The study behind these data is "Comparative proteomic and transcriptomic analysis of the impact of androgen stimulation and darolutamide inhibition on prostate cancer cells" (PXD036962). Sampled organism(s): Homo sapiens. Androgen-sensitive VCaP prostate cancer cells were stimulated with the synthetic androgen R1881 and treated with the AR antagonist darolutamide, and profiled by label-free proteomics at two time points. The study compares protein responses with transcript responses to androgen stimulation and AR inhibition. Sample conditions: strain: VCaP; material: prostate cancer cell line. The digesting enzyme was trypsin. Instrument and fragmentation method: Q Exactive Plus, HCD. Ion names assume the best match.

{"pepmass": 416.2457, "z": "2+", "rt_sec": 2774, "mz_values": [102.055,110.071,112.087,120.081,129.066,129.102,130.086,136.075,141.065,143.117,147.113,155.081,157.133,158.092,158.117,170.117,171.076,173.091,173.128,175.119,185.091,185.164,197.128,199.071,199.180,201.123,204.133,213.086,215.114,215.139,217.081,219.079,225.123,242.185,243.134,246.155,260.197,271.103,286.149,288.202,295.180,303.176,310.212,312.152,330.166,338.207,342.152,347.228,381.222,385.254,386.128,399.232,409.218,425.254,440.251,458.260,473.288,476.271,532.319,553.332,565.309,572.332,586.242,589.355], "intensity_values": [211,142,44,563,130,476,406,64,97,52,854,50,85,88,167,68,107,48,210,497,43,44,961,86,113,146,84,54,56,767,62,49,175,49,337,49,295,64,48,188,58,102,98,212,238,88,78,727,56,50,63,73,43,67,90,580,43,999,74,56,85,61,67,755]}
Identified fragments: [(147.113, "y1+"), (260.197, "y2+"), (347.228, "y3+"), (476.271, "y4+"), (589.355, "y5+"), (295.180, "y5++"), (243.134, "b2+"), (129.102, "y1-H2O+"), (130.086, "y1-NH3+"), (242.185, "y2-H2O+"), (458.260, "y4-H2O+"), (572.332, "y5-NH3+"), (225.123, "b2-H2O+"), (338.207, "b3-H2O+"), (102.055, "a1+"), (215.139, "a2+"), (173.128, "internal SI-CO"), (199.071, "internal ES-H2O"), (201.123, "internal SI"), (217.081, "internal ES"), (330.166, "internal IES")]
Candidates, best first:
1) ELIESIK	possible, 45%
2) EIIESLK	possible, 45%
Precursor neutral mass: 830.477 Da